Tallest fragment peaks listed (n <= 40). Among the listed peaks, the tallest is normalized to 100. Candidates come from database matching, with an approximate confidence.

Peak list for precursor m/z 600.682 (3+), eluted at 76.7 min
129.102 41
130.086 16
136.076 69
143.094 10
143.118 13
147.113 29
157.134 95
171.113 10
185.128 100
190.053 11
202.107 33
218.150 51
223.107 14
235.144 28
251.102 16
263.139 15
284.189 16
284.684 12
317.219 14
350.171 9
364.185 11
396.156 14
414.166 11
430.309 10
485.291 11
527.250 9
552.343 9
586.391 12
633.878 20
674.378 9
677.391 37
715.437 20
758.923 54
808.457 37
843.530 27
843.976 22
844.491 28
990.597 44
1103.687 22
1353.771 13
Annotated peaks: y1-H2O (129.102) | y1-NH3 (130.086) | imm(Y) (136.076) | int AV-CO (143.118) | y1 (147.113) | a2 (157.134) | int AV (171.113) | b2 (185.128) | y2 (218.150) | int YS-CO (223.107) | int VY-CO (235.144) | int YS (251.102) | int VY (263.139) | y3 (317.219) | int VYS (350.171) | int SYL (364.185) | int YSY-H2O (396.156) | int YSY (414.166) | int YSYL (527.250) | y10²⁺ (552.343) | y6 (586.391) | y11²⁺ (633.878) | y12²⁺ (677.391) | y7 (715.437) | y13²⁺ (758.923) | y14²⁺ (808.457) | y8 (843.530) | y15²⁺ (843.976) | y9 (990.597) | y10 (1103.687) | y12 (1353.771)
Top hit: LAVYSYLFKEGVLVAK (99%)
Mods: none
Formula: C88H138N18O22
Theoretical neutral mass: 1799.0233 Da
Explained intensity: 86%
Bonds covered: 13 of 15
Protein match: Plectin/eS10 N-terminal domain-containing protein (Esi_0071_0067, D7G639)
Protein's organism: Ectocarpus siliculosus
Precursor neutral mass: 1799.024 Da
Order not shown by the fragments: G11-L13

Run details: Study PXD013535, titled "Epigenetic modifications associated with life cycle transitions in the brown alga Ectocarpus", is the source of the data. Taxon: Ectocarpus siliculosus. Experimental condition: strain: Ec32; material: histones from isolated nuclei; extract: acid-extracted histones, SDS-PAGE gel band, protease digest. Cleavage enzyme: trypsin. Precursors were fragmented using HCD; instrument: Q Exactive HF-X.